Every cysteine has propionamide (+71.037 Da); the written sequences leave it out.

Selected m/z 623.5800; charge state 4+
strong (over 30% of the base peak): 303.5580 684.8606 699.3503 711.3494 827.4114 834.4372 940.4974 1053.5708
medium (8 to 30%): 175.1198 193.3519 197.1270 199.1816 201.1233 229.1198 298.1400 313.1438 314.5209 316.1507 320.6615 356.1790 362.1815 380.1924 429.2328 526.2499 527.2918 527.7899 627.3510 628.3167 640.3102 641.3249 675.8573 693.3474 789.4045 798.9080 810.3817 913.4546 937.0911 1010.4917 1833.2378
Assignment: EHLLM[Oxidation]ALADIDSLLIQASHTQR (very high)
Modifications: oxidation on M5
Chemical formula: C107H179N31O35S
Monoisotopic mass: 2490.2901 Da
Intensity explained: 80%
Cleavages seen: 14 of 21
From protein: Basement membrane-specific heparan sulfate proteoglycan core protein (HSPG2, A0AAA9TDR0)
Residues: 1076-1097
Species: Bos taurus
Order taken from the database: E1-L3, L4-M5, S12-L13, S18-Q21
Peak annotations:
| m/z | ion |
|---|---|
| 175.1198 | y1 |
| 628.3167 | y5 |
| 699.3503 | y6 |
| 827.4114 | y7 |
| 940.4974 | y8 |
| 1053.5708 | y9 |
| 527.2918 | y9++ |
| 627.3510 | y11++ |
| 684.8606 | y12++ |
| 798.9080 | y14++ |
| 834.4372 | y15++ |
| 380.1924 | b3 |
| 640.3102 | b5 |
| 320.6615 | b5++ |
| 711.3494 | b6 |
| 356.1790 | b6++ |
| 1010.4917 | b9 |
| 810.3817 | y7-NH3 |
| 675.8573 | y12-H2O++ |
| 362.1815 | b3-H2O |
| 693.3474 | b6-H2O |
| 201.1233 | int SL |
| 229.1198 | int DI |
| 298.1400 | int IDS-H2O |
| 316.1507 | int IDS |
| 429.2328 | int IDSL |
| 527.7899 | y9++ iso1 |

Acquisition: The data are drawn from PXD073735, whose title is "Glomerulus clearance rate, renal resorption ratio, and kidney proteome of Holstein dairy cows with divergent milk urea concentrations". The sample originates from Bos taurus. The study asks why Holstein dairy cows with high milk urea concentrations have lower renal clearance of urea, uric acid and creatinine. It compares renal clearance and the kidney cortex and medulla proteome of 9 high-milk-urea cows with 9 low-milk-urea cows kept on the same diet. Digestion of the proteins employed trypsin. Instrument: Q Exactive HF.